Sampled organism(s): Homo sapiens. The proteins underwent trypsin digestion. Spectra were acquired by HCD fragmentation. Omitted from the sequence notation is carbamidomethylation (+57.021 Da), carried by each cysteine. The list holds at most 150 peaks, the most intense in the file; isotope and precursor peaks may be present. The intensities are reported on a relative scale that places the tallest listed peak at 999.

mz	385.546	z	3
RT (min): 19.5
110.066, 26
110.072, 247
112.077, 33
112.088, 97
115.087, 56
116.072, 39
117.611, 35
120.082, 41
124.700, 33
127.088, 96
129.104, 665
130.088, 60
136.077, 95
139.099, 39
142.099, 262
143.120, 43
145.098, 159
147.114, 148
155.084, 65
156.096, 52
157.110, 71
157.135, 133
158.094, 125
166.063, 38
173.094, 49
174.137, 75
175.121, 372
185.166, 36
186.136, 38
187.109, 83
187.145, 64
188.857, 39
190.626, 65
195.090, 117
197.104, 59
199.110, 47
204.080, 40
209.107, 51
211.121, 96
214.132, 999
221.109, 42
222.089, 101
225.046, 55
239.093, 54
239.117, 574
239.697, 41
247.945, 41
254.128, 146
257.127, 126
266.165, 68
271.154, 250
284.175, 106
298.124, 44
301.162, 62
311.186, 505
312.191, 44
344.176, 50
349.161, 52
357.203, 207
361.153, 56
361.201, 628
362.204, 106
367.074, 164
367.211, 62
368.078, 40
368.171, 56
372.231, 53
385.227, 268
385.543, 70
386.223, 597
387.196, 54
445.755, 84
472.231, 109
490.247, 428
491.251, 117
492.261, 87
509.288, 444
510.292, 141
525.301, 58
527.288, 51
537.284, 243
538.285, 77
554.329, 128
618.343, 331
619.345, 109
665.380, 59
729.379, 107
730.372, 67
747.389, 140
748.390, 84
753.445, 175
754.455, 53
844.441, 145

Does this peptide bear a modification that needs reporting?
No, none.

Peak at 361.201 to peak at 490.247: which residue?
It works out to 129.046, which fits glutamate (E) (residue mass 129.043).

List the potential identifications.
1. RGPPEKEWR | confident

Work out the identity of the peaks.
112.088 [imm. R-NH3], 156.096 [b3(2+)], 157.110 [y1-H2O], 158.094 [y1-NH3], 175.121 [y1], 186.136 [a2], 197.104 [b2-NH3], 214.132 [b2], 301.162 [y4-NH3(2+)], 311.186 [b3], 312.191 [b3 isotope], 344.176 [y2-NH3], 361.201 [y2], 362.204 [y2 isotope], 385.543 [prec(3+)], 472.231 [y3-H2O], 490.247 [y3], 491.251 [y3 isotope], 509.288 [a5], 510.292 [a5 isotope], 537.284 [b5], 538.285 [b5 isotope], 618.343 [y4], 619.345 [y4 isotope], 665.380 [b6], 729.379 [y5-H2O], 747.389 [y5], 748.390 [y5 isotope], 844.441 [y6]

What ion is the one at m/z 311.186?
You are looking at b3 at m/z 311.186, which corresponds to the first 3 residues (RGP), charge 1+.

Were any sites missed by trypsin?
2, C-terminal to R1 and K6.

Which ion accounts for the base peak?
That peak, m/z 214.132, is b2: the first 2 residues (RG), charge 1+.